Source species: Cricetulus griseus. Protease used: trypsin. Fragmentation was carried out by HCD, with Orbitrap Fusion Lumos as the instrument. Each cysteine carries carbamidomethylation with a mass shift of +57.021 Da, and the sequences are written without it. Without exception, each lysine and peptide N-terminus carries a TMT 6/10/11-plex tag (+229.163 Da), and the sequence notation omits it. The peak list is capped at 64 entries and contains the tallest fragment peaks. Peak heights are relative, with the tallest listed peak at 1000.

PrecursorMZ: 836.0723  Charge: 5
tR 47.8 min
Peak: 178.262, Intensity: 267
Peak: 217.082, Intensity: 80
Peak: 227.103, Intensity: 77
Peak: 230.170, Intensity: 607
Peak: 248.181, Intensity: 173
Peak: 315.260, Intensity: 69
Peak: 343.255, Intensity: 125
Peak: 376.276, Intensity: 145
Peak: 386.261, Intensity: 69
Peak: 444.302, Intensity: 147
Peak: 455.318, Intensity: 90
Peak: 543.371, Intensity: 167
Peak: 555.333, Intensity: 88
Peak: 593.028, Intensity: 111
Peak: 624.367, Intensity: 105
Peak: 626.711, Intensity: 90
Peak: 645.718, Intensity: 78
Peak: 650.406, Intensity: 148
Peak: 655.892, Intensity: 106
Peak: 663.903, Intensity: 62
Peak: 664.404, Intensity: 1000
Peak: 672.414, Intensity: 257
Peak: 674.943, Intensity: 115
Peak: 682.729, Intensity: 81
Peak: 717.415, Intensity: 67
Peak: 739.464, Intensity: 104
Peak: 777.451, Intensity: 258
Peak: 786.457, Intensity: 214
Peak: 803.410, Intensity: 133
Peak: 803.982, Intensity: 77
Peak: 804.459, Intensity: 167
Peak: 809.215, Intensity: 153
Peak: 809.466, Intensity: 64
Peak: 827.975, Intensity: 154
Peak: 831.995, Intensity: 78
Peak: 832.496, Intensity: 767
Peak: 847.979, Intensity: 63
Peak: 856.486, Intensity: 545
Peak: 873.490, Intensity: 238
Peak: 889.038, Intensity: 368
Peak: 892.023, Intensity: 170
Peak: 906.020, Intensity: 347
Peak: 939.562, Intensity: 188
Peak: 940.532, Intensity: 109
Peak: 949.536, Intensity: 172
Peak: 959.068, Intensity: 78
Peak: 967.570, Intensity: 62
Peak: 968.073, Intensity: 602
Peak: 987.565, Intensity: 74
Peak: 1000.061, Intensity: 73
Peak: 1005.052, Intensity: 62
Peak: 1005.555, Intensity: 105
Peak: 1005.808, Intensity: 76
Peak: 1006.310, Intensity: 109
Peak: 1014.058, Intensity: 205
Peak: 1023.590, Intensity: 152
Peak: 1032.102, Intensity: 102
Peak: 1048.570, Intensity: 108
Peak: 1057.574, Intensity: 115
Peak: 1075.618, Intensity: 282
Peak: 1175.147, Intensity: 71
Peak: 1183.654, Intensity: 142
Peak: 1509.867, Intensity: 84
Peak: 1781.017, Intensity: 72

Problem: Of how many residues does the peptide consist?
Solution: 28 residues in total.

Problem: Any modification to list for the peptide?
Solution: No modification to report.

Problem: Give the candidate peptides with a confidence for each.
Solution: LTVENSPKPETGVSESQGTLGEEEEKKK - 0.99

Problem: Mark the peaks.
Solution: 217.082 is internal-SE, 227.103 is internal-PE, 230.170 is whole tag, 315.260 is a(1), 343.255 is b(1), 376.276 is y(1), 444.302 is b(2), 455.318 is internal-PK, 543.371 is b(3), 555.333 is y(8)(3+), 593.028 is y(9)(3+), 626.711 is y(10)(3+), 645.718 is y(11)(3+), 655.892 is b(8)-NH3(2+), 664.404 is b(8)(2+), 672.414 is b(4), 674.943 is y(5)(2+), 717.415 is y(13)(3+), 739.464 is y(6)(2+), 777.451 is b(10)(2+), 786.457 is b(5), 803.982 is y(7)(2+), 827.975 is b(11)(2+), 832.496 is y(8)(2+), 847.979 is b(12)-NH3(2+), 856.486 is b(12)(2+), 873.490 is b(6), 889.038 is y(9)(2+), 906.020 is b(13)(2+), 939.562 is y(10)(2+), 940.532 is b(14)-H2O(2+), 949.536 is b(14)(2+), 959.068 is y(11)-H2O(2+), 968.073 is y(11)(2+), 1005.052 is b(15)-H2O(2+), 1005.555 is b(15)-H2O(2+) M+1, 1014.058 is b(15)(2+), 1023.590 is y(12)-NH3(2+), 1032.102 is y(12)(2+), 1048.570 is b(16)-H2O(2+), 1057.574 is b(16)(2+), 1075.618 is y(13)(2+), 1175.147 is y(15)-NH3(2+), 1183.654 is y(15)(2+)

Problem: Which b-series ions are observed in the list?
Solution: b1, b2, b3, b4, b5, b6, b8, b10, b11, b12, b13, b14, b15 and b16.

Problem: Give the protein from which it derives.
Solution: Density-regulated protein (Denr, A0A8C2N3T0), residues 68 to 95 (other genes whose proteins hold it: 2).

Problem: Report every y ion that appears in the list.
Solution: y1, y5, y6, y7, y8, y9, y10, y11, y12, y13 and y15.